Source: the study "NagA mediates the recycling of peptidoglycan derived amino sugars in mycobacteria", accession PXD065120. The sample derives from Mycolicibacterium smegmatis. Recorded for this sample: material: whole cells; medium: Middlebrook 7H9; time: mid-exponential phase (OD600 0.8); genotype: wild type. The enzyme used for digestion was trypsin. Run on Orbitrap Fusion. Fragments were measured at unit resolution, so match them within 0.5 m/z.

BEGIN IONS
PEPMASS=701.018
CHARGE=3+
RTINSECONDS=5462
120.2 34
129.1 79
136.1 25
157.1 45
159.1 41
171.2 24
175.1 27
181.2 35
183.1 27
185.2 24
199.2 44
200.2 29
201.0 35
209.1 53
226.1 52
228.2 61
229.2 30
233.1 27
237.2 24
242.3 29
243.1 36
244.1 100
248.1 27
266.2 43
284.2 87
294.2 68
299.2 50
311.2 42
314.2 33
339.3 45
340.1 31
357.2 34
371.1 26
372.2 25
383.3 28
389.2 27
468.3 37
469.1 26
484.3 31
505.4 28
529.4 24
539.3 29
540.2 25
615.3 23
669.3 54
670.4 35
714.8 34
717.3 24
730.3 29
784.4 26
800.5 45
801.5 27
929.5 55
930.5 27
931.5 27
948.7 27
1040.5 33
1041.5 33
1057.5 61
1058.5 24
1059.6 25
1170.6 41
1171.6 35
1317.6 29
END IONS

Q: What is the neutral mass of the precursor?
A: 2100.032 Da. Working: subtract the proton mass 1.00728 from the m/z, then multiply by 3.

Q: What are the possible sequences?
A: ENLEAVQFLQEMNATVHK
Reliability: 0.99

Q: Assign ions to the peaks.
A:
m/z 284.2: y2
m/z 383.3: y3
m/z 484.3: y4
m/z 669.3: y6
m/z 800.5: y7
m/z 1057.5: y9
m/z 529.4: y9²⁺
m/z 1170.6: y10
m/z 1317.6: y11
m/z 244.1: b2
m/z 357.2: b3
m/z 784.4: b7
m/z 717.3: b12²⁺
m/z 129.1: y1-H2O
m/z 266.2: y2-H2O
m/z 226.1: b2-H2O
m/z 468.3: b4-H2O
m/z 539.3: b5-H2O or y14³⁺
m/z 929.5: y8 or y16²⁺
m/z 120.2: F immonium
m/z 801.5: y7 13C
m/z 1058.5: y9 13C
m/z 1171.6: y10 13C

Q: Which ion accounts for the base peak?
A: It is b2 at m/z 244.1: the first 2 residues (EN), charge 1+.

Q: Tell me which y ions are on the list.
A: y2, y3, y4, y6, y7, y9, y10 and y11.